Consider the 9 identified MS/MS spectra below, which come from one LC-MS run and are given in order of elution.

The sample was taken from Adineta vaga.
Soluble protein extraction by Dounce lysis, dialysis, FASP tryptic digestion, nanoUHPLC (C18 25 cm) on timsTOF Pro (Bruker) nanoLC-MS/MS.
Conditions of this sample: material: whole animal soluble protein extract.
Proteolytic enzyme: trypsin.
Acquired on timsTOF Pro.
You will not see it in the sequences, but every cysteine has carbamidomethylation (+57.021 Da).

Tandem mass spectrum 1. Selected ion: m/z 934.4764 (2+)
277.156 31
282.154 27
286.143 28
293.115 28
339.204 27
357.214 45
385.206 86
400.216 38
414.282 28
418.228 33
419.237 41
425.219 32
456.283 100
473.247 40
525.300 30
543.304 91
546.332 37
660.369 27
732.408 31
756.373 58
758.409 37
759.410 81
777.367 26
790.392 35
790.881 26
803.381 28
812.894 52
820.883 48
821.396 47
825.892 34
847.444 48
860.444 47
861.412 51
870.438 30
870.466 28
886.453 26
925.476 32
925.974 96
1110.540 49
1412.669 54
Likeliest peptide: VKEVSSGASYEANKEAAK
Confidence in the match: confident, 99%
Could also be: nothing close
Fragment annotation:
293.12 → int YE
339.20 → b3-H2O
357.21 → b3
400.22 → y4-H2O
418.23 → y4
456.28 → b4
525.30 → b5-H2O
543.30 → b5
546.33 → y5
660.37 → y6
756.37 → y15^2
758.41 → b8
790.39 → b15^2
820.88 → y16^2
825.89 → b16^2
860.44 → y8
861.41 → b17^2
925.48 → precursor-H2O^2
925.97 → precursor-NH3^2
1110.54 → y10
1412.67 → y14

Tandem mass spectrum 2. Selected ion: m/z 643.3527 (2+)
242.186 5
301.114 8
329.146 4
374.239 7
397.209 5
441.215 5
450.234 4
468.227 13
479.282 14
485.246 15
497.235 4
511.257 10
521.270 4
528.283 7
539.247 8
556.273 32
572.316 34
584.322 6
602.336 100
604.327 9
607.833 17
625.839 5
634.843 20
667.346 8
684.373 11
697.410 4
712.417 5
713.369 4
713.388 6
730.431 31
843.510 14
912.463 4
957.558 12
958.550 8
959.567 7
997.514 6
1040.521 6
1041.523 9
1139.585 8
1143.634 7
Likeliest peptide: AAGENLKPMQVK
Confidence in the match: confident, 99%
Could also be: nothing close
Fragment annotation:
242.19 → int LK
301.11 → int GEN
329.15 → b4
374.24 → y3
479.28 → y8^2
528.28 → a6
539.25 → b6-NH3
556.27 → b6
572.32 → y10^2
602.34 → y5
607.83 → y11^2
634.84 → precursor-NH3^2
667.35 → b7-NH3
684.37 → b7
730.43 → y6
843.51 → y7
912.46 → b9
957.56 → y8
1040.52 → b10
1139.59 → b11
1143.63 → y10

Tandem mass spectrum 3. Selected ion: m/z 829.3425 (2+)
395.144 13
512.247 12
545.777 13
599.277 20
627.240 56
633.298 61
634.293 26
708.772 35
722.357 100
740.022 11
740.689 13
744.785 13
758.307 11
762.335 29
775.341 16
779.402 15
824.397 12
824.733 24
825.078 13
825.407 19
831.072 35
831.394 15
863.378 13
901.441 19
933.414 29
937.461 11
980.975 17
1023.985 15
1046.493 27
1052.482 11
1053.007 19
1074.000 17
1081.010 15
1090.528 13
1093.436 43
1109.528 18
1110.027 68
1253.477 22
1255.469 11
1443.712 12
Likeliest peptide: GIAYCDDTEPEEMK
Confidence in the match: fairly confident, 90%
Could also be: nothing close
Fragment annotation:
627.24 → y10^2
633.30 → y5
708.77 → y11^2
762.34 → y6
863.38 → y7
1093.44 → y9
1253.48 → y10

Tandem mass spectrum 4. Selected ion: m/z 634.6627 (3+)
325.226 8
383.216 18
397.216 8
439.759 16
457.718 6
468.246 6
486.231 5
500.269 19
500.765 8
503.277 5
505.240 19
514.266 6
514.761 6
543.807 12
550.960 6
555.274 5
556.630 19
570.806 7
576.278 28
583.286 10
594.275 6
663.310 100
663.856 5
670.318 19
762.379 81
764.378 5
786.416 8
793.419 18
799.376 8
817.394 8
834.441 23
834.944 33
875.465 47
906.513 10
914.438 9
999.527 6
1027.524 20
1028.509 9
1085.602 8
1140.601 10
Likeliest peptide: FSPNQKDPLIVSAGWDK
Confidence in the match: confident, 99%
Could also be: nothing close
Fragment annotation:
457.72 → b8^2
486.23 → int NQKD
505.24 → y4
514.27 → b9^2
556.63 → y15^3
570.81 → b10^2
576.28 → y5
583.29 → int PNQKD
663.31 → y6
663.86 → b12^2
762.38 → y7
799.38 → b7-H2O
817.39 → b7
834.44 → y15^2
834.94 → y15^2 iso1
875.47 → y8
914.44 → b8
999.53 → a9
1027.52 → b9
1085.60 → y10
1140.60 → b10

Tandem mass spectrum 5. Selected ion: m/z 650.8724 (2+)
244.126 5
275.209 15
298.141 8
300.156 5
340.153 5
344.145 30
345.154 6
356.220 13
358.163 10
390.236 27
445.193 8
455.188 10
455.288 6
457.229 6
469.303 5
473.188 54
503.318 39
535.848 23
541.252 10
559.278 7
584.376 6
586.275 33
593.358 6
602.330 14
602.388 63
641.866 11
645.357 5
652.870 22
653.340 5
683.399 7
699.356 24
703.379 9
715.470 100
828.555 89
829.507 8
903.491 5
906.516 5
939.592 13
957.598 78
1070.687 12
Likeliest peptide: DDLELLVLDKK
Confidence in the match: confident, 99%
Could also be: nothing close
Fragment annotation:
275.21 → y2
340.15 → int DLE-H2O
344.15 → b3
356.22 → int LEL
358.16 → int DLE
390.24 → y3
445.19 → a4
455.29 → int ELLV
469.30 → int LELL
473.19 → b4
503.32 → y4
535.85 → y9^2
584.38 → y5-H2O
586.28 → b5
593.36 → y10^2
602.39 → y5
641.87 → precursor-H2O^2
699.36 → b6
715.47 → y6
828.56 → y7
939.59 → y8-H2O
957.60 → y8
1070.69 → y9

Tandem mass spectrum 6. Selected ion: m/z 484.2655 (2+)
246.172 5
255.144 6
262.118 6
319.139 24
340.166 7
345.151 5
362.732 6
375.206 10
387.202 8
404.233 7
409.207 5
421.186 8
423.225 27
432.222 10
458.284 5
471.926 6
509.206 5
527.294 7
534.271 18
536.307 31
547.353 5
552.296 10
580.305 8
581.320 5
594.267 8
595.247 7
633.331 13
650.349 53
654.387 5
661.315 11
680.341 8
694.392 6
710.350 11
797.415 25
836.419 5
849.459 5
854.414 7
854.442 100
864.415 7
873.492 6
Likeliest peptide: IGFNIFEK
Confidence in the match: confident, 99%
Could also be: nothing close
Fragment annotation:
262.12 → int FN
319.14 → int GFN
423.23 → y3
432.22 → b4
527.29 → b5-H2O
536.31 → y4
633.33 → y5-NH3
650.35 → y5
797.42 → y6
836.42 → y7-H2O
854.44 → y7

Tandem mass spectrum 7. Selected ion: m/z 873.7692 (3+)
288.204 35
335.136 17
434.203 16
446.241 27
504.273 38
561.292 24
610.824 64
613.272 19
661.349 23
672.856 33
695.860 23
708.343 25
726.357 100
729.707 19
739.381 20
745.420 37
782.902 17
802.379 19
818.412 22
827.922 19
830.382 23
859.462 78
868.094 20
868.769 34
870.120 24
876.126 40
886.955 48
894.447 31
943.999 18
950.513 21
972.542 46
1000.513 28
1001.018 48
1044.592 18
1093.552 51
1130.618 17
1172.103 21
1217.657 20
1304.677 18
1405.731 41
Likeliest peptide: YNGVWNLSSDQGNLGIFHITDIR
Confidence in the match: fairly confident, 90%
Could also be: nothing close
Fragment annotation:
288.20 → y2
335.14 → b3
434.20 → b4
504.27 → y4
830.38 → b7-NH3
868.09 → precursor-NH3^3
886.96 → y16^2
1000.51 → y18^2
1001.02 → y18^2 iso1
1093.55 → y19^2

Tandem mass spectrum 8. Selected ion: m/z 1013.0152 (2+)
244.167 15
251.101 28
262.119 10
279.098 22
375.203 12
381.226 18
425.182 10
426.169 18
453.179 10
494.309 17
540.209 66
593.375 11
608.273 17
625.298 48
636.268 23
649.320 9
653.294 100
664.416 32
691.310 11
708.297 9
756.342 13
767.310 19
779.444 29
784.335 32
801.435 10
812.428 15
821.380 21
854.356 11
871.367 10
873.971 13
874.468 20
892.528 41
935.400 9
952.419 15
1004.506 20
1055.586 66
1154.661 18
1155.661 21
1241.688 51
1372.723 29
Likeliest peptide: DYFNLMSVYLDAVLHPK
Confidence in the match: confident, 99%
Could also be: nothing close
Fragment annotation:
244.17 → y2
251.10 → a2
262.12 → int FN
279.10 → b2
375.20 → int FNL
381.23 → y3
425.18 → int YFN
426.17 → b3
494.31 → y4
540.21 → b4
593.38 → y5
625.30 → a5
636.27 → b5-NH3
653.29 → b5
664.42 → y6
756.34 → a6
767.31 → b6-NH3
779.44 → y7
784.34 → b6
871.37 → b7
873.97 → y15^2
874.47 → y15^2 iso1
892.53 → y8
952.42 → b8-H2O
1004.51 → precursor-NH3^2
1055.59 → y9
1154.66 → y10
1155.66 → y10 iso1
1241.69 → y11
1372.72 → y12

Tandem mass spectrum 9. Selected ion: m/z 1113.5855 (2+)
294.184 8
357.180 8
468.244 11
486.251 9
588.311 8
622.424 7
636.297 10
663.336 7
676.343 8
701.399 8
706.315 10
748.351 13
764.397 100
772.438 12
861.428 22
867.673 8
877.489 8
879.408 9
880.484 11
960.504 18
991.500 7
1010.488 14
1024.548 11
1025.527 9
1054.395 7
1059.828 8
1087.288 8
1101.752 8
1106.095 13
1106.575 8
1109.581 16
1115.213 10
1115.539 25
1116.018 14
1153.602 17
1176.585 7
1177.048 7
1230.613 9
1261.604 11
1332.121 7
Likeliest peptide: EEVYLNLVLEFIPETVYR
Confidence in the match: fairly confident, 90%
Could also be: nothing close
Fragment annotation:
748.35 → b6
764.40 → y6
861.43 → b7
877.49 → y7
960.50 → b8
1024.55 → y8
1153.60 → y9